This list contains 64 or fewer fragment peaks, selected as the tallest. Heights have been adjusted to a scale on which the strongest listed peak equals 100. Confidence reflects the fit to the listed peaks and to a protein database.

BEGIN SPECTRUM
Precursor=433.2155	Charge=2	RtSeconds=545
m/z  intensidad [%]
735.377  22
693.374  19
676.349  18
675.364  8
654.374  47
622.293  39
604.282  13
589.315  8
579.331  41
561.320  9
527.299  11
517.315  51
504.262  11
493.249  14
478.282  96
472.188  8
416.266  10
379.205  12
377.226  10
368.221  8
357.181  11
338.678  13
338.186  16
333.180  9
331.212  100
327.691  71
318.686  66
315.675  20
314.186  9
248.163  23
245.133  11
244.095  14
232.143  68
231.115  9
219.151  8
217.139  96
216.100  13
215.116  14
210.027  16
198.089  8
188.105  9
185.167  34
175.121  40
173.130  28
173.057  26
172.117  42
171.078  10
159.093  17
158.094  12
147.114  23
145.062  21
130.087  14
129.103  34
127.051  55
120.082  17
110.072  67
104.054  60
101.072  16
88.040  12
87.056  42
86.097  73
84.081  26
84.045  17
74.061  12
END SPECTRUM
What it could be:
1. GDNTFVGR (prob. 0.99)
Elemental formula: C36H56N12O13
Calculated mass: 864.4090 Da
Mass error: +8.6 ppm
Bond coverage: 6 of 7
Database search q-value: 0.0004
Observed mass: 864.416 Da
Residues the ladder does not order: G1-D2
Identified fragments: 74.061 = immonium T, 87.056 = immonium N, 88.040 = immonium D, 120.082 = immonium F, 145.062 = a2, 158.094 = y1-NH3, 173.057 = b2, 175.121 = y1, 215.116 = y2-NH3, 232.143 = y2, 314.186 = y3-NH3, 331.212 = y3, 338.186 = y6-H2O 2+, 338.678 = y6-NH3 2+, 478.282 = y4, 561.320 = y5-H2O, 579.331 = y5, 675.364 = y6-H2O, 676.349 = y6-NH3, 693.374 = y6

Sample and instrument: Biological source: Saccharomyces cerevisiae. Experimental condition: method: nano C18 LC, Orbitrap Fusion DDA, label-free. Protease for the digest: trypsin. The data were collected using HCD fragmentation.